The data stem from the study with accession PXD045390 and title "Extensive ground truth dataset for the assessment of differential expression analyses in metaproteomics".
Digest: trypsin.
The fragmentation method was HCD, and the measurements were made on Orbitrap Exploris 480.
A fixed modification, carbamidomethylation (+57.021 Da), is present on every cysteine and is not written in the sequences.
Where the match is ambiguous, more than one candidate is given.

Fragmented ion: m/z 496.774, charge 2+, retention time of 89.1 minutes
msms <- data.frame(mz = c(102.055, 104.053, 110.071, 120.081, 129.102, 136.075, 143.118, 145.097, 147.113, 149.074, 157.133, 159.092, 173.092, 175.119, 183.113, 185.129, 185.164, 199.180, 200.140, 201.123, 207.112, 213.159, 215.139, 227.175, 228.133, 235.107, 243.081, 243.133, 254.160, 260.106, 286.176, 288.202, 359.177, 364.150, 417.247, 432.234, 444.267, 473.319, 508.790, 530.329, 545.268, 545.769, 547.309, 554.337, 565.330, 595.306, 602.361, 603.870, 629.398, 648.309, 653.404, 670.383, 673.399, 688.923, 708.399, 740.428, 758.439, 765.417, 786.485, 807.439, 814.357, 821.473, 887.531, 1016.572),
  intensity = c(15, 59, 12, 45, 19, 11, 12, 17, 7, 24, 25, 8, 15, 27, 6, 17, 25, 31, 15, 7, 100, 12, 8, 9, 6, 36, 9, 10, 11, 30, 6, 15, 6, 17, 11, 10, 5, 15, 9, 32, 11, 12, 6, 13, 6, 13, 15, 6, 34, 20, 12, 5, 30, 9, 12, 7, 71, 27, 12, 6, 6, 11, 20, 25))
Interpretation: SFEVLEIR
Conf.: medium
Other contenders: YAEIVEIR - very low
More than one peptide fits the precursor and some of the fragments.
Observed mass: 991.533 Da
What each peak is (first sequence):
  175.119 y_1+
  288.202 y_2+
  417.247 y_3+
  530.329 y_4+
  629.398 y_5+
  758.439 y_6+
  235.107 b_2+
  364.150 b_3+
  740.428 y_6-H2O+
  207.112 a_2+
  102.055 Imm-E
  120.081 Imm-F